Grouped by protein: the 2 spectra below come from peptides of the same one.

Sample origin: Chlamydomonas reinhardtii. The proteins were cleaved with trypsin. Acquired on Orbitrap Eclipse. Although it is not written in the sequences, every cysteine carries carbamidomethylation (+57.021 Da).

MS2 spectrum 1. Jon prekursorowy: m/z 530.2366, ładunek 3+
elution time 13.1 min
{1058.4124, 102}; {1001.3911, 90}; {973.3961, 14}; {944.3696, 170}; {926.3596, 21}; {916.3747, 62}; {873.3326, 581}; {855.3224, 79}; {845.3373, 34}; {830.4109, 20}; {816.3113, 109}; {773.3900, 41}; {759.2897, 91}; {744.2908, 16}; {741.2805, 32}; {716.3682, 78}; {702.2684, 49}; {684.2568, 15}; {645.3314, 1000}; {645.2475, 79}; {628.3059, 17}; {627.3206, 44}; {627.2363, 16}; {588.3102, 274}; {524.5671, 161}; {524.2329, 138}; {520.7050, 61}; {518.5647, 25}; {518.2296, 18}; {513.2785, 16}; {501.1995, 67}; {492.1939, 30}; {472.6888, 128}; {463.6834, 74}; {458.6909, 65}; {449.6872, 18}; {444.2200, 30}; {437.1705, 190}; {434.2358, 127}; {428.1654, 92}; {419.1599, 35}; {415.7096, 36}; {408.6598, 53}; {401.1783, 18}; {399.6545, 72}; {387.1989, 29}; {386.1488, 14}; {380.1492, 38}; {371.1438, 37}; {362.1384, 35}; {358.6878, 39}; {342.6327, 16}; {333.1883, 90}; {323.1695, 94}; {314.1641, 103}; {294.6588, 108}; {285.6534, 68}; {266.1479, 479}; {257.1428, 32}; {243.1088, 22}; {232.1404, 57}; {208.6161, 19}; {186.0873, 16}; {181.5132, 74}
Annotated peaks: y2 +GR at 232.1404; y3 +T at 333.1883; y4 +T at 434.2358; y5(2+) +P at 266.1479; y6 +G at 588.3102; y6(2+) at 294.6588; y7 +G at 645.3314; y7(2+) at 323.1695; y8 +A at 716.3682; y8(2+) at 358.6878; y9 +G at 773.3900; y9(2+) at 387.1989; y10 +G at 830.4109; y10(2+) at 415.7096; y11(2+) +G at 444.2200; b3 +ERD at 401.1783; b5 +ED at 645.2475; b6 +G at 702.2684; b7 +G at 759.2897; b7(2+) at 380.1492; b8 +G at 816.3113; b8(2+) at 408.6598; b9 +G at 873.3326; b9(2+) at 437.1705; b10 +A at 944.3696; b10(2+) at 472.6888; b11 +G at 1001.3911; b11(2+) at 501.1995; b12 +G at 1058.4124; y4-H2O(2+) at 208.6161; y5-H2O at 513.2785; y5-H2O(2+) at 257.1428; y6-H2O(2+) at 285.6534; y7-H2O at 627.3206; y7-NH3 at 628.3059; y7-H2O(2+) at 314.1641; b5-H2O at 627.2363; b6-H2O at 684.2568; b6-H2O(2+) at 342.6327; b7-H2O at 741.2805; b7-H2O(2+) at 371.1438; b8-H2O(2+) at 399.6545; b9-H2O at 855.3224; b9-H2O(2+) at 428.1654; b10-H2O at 926.3596; b10-H2O(2+) at 463.6834; b11-H2O(2+) at 492.1939; b12-H2O(2+) at 520.7050; a9 at 845.3373; a10 at 916.3747; a11 at 973.3961; p-H2O(3+) at 524.2329; internal GGA at 186.0873; internal GGGA at 243.1088; p-H2O(3+)+i at 524.5671
ID: ERDEDGGGGAGGPTTGR (near certain, 99%)

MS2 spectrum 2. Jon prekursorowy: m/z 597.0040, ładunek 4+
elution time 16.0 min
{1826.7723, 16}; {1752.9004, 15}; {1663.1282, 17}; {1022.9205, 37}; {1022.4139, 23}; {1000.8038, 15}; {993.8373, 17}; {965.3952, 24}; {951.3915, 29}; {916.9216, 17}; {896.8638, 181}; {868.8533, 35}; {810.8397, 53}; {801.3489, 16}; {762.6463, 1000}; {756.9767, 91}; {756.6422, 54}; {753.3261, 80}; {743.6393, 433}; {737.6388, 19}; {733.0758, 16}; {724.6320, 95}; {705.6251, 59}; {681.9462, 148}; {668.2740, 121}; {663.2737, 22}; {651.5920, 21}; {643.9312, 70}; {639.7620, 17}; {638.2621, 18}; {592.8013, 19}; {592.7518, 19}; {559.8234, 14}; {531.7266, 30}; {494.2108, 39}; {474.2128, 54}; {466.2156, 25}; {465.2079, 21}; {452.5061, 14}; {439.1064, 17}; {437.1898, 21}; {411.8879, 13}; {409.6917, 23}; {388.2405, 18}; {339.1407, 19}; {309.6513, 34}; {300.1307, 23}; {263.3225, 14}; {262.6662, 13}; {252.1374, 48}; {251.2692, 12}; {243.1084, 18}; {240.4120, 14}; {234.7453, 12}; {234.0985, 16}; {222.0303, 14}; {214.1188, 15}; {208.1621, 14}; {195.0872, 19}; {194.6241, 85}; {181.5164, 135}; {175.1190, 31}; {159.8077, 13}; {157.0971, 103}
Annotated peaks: y1 +R at 175.1190; y3 +GR at 388.2405; y3(2+) at 194.6241; y4(2+) +D at 252.1374; y5(2+) +D at 309.6513; y7(2+) +AE at 409.6917; y8(2+) +E at 474.2128; y9(2+) +D at 531.7266; y11(2+) +SE at 639.7620; y12(2+) +G at 668.2740; y14(2+) +GL at 753.3261; y15(2+) +D at 810.8397; y17(2+) +GD at 896.8638; y18(2+) +H at 965.3952; y18(3+) at 643.9312; y20(2+) +GG at 1022.4139; y20(3+) at 681.9462; y21(3+) +A at 705.6251; y22(3+) +G at 724.6320; y23(3+) +G at 743.6393; y24(3+) +G at 762.6463; b2 +VG at 157.0971; b3 +G at 214.1188; b24(3+) at 737.6388; y7-NH3 at 801.3489; y8-H2O(2+) at 465.2079; p-NH3(4+) at 592.7518; internal GH at 195.0872; internal GGGA at 243.1084; y20(2+)+i at 1022.9205
ID: VGGGAGGHGDDGLGSEDEAEDDGRR (near certain, 99%)

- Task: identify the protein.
  Protein kinase domain-containing protein (CHLRE_14g626466v5, A0A2K3CYC2).

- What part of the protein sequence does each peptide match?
  VGGGAGGHGDDGLGSEDEAEDDGRR (334-358), ERDEDGGGGAGGPTTGR (382-398).

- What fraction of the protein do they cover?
  In residues: 42 of 889, or 5%.